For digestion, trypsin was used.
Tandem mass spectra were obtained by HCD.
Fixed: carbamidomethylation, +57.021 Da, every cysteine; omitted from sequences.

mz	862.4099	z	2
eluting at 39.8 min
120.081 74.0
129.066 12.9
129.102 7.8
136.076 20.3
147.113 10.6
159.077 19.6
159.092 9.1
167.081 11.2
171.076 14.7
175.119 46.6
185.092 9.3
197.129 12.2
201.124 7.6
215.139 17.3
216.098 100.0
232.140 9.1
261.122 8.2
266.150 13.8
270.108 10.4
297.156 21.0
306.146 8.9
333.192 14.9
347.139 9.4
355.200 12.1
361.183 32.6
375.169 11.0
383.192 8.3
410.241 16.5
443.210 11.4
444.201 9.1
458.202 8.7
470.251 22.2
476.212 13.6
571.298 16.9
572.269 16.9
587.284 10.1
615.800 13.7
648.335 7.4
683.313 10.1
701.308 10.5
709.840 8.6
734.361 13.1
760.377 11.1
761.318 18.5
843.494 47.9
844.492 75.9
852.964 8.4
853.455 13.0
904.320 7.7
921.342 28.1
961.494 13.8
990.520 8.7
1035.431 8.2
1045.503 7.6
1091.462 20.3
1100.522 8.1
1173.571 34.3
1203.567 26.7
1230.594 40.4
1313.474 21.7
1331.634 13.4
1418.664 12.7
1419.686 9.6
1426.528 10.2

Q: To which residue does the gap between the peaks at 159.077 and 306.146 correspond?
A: The two peaks differ by 147.069; this matches phenylalanine (F), residue mass 147.068.

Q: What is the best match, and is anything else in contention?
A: TGFSTGPDVQYTHWK
Estimated confidence: 0.99

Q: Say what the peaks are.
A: 120.081 imm F; 129.102 y1-H2O; 136.076 imm Y; 147.113 y1; 159.077 b2; 159.092 imm W; 270.108 int(GPD); 306.146 b3; 333.192 y2; 375.169 b4-H2O; 470.251 y3; 476.212 b5-H2O; 571.298 y4; 587.284 y9++; 615.800 y10++; 709.840 y12++; 734.361 y5; 961.494 y7; 1173.571 y9; 1230.594 y10; 1331.634 y11; 1418.664 y12

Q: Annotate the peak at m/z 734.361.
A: That's y5 at m/z 734.361, in other words the last 5 residues (YTHWK), charge 1+.

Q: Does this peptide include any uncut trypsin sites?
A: No site was missed.

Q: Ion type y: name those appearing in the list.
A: y1, y2, y3, y4, y5, y7, y9, y10, y11 and y12.